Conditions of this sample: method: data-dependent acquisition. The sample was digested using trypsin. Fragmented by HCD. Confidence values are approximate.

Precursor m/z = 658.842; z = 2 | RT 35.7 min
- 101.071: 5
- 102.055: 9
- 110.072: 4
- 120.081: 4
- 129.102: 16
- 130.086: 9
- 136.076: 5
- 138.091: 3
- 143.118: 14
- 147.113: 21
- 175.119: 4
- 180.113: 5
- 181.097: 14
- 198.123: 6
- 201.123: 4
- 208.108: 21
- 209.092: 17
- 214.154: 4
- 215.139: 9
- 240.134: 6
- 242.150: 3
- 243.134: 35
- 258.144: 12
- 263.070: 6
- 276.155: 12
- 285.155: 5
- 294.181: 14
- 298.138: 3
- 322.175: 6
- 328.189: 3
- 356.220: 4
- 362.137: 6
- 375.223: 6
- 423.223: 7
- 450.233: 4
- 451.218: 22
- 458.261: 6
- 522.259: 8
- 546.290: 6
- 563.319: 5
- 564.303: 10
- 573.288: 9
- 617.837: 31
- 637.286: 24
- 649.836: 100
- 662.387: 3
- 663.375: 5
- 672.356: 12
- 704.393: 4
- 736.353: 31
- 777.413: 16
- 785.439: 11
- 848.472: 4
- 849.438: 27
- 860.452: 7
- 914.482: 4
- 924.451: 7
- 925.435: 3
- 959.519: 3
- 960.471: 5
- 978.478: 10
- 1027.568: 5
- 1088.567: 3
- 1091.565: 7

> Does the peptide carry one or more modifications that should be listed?
Yes, the peptide bears oxidation on M8.

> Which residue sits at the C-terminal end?
K, lysine.

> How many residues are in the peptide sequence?
Its length is 11 residues.

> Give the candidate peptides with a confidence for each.
QPLELVDM(+15.99)VEK - 99%

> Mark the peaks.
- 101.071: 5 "a1"
- 102.055: 9 "immonium E"
- 110.072: 4 "none"
- 120.081: 4 "none"
- 129.102: 16 "y1-H2O"
- 130.086: 9 "y1-NH3"
- 136.076: 5 "none"
- 138.091: 3 "none"
- 143.118: 14 "none"
- 147.113: 21 "y1"
- 175.119: 4 "none"
- 180.113: 5 "none"
- 181.097: 14 "none"
- 198.123: 6 "a2"
- 201.123: 4 "none"
- 208.108: 21 "b2-H2O"
- 209.092: 17 "b2-NH3"
- 214.154: 4 "none"
- 215.139: 9 "int(LE-CO)"
- 240.134: 6 "none"
- 242.150: 3 "none"
- 243.134: 35 "int(LE)"
- 258.144: 12 "y2-H2O"
- 263.070: 6 "int(DM(+15.99))"
- 276.155: 12 "y2"
- 285.155: 5 "none"
- 294.181: 14 "none"
- 298.138: 3 "none"
- 322.175: 6 "b3-NH3"
- 328.189: 3 "int(LVD)"
- 356.220: 4 "int(LEL)"
- 362.137: 6 "int(VDM(+15.99))"
- 375.223: 6 "y3"
- 423.223: 7 "none"
- 450.233: 4 "b4-H2O"
- 451.218: 22 "b4-NH3"
- 458.261: 6 "y4-CH4SO"
- 522.259: 8 "y4"
- 546.290: 6 "y9++"
- 563.319: 5 "b5-H2O"
- 564.303: 10 "b5-NH3"
- 573.288: 9 "y5-CH4SO"
- 617.837: 31 "none"
- 637.286: 24 "y5"
- 649.836: 100 "precursor-H2O++"
- 662.387: 3 "b6-H2O"
- 663.375: 5 "b6-NH3"
- 672.356: 12 "y6-CH4SO"
- 704.393: 4 "none"
- 736.353: 31 "y6"
- 777.413: 16 "b7-H2O"
- 785.439: 11 "y7-CH4SO"
- 848.472: 4 "none"
- 849.438: 27 "y7"
- 860.452: 7 "none"
- 914.482: 4 "y8-CH4SO"
- 924.451: 7 "b8-H2O"
- 925.435: 3 "b8-NH3"
- 959.519: 3 "none"
- 960.471: 5 "y8-H2O"
- 978.478: 10 "y8"
- 1027.568: 5 "y9-CH4SO"
- 1088.567: 3 "none"
- 1091.565: 7 "y9"

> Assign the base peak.
m/z: 649.836 | Ion: precursor-H2O++ | Description: the whole peptide after loss of water

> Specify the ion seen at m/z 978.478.
The annotation at m/z 978.478 is y8, which stands for the last 8 residues (ELVDMVEK), charge 1+.

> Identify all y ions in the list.
y1, y2, y3, y4, y5, y6, y7, y8 and y9.

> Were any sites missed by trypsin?
Missed sites: 0.